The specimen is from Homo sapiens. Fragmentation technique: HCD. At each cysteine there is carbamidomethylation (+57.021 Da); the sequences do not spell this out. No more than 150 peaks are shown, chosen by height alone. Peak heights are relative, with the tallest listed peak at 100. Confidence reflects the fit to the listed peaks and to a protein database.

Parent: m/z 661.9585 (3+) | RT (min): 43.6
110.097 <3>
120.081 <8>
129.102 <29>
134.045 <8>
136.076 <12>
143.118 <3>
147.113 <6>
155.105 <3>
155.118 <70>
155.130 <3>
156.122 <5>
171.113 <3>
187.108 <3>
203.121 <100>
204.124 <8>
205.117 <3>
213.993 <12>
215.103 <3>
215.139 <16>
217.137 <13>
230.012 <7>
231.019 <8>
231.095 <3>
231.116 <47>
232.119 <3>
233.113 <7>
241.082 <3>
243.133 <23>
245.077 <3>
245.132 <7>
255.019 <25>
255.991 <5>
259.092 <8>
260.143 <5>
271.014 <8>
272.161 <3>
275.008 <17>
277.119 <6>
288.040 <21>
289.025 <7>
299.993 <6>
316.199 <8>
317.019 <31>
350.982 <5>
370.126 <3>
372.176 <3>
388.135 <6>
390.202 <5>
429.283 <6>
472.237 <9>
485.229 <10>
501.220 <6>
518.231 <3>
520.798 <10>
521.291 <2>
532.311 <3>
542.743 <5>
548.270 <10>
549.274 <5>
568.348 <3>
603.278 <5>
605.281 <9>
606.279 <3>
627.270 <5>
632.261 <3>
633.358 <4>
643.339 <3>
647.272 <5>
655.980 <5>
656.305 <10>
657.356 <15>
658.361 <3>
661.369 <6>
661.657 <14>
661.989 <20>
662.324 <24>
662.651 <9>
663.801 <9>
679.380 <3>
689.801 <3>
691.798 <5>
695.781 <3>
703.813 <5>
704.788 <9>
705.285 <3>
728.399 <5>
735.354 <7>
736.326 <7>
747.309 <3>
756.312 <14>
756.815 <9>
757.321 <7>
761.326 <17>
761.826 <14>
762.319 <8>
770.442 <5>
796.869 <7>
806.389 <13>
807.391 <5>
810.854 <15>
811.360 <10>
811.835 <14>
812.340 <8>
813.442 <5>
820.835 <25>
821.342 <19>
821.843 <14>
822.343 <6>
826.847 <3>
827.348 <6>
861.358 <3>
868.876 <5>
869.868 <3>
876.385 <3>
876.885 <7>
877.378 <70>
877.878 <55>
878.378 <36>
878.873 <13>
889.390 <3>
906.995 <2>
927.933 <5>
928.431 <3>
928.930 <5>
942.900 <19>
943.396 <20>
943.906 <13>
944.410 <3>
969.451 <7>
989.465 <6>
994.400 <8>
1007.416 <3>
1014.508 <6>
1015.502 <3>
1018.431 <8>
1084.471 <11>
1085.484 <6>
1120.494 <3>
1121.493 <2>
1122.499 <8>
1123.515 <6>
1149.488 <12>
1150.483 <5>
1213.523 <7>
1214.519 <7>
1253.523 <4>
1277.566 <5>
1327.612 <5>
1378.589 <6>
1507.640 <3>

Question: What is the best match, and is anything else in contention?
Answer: VMIEEEMKEEMKEDVD
Estimated confidence: 99%

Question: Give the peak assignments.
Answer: 134.05 y1; 203.12 a2; 204.12 a2 isotope; 215.10 y2-H2O; 231.12 b2; 232.12 b2 isotope; 233.11 y2; 370.13 internal EEE-H2O; 372.18 internal IEE; 388.14 internal EEE; 472.24 internal KEDV; 501.22 internal IEEE; 518.23 internal EEMK; 605.28 y5; 627.27 y10(2+); 691.80 y11(2+); 736.33 y6; 747.31 y12-H2O(2+); 756.31 y12(2+); 756.82 y12(2+) isotope; 757.32 y12(2+) 2nd isotope; 811.84 y13-H2O(2+); 812.34 y13-H2O(2+) isotope; 820.84 y13(2+); 821.34 y13(2+) isotope; 821.84 y13(2+) 2nd isotope; 822.34 y13(2+) 3rd isotope; 868.88 y14-NH3(2+); 876.39 b14(2+); 877.38 y14(2+); 877.88 y14(2+) isotope; 878.38 y14(2+) 2nd isotope; 878.87 y14(2+) 3rd isotope; 942.90 y15(2+); 943.40 y15(2+) isotope; 943.91 y15(2+) 2nd isotope; 944.41 y15(2+) 3rd isotope; 994.40 y8; 1122.50 y9; 1253.52 y10

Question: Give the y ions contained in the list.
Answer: y1, y2, y5, y6, y8, y9, y10, y11, y12, y13, y14 and y15.

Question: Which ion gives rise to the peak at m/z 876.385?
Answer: m/z 876.385 is identified as b14(2+), representing the first 14 residues (VMIEEEMKEEMKED), charge 2+.

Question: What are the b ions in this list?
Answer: b2 and b14.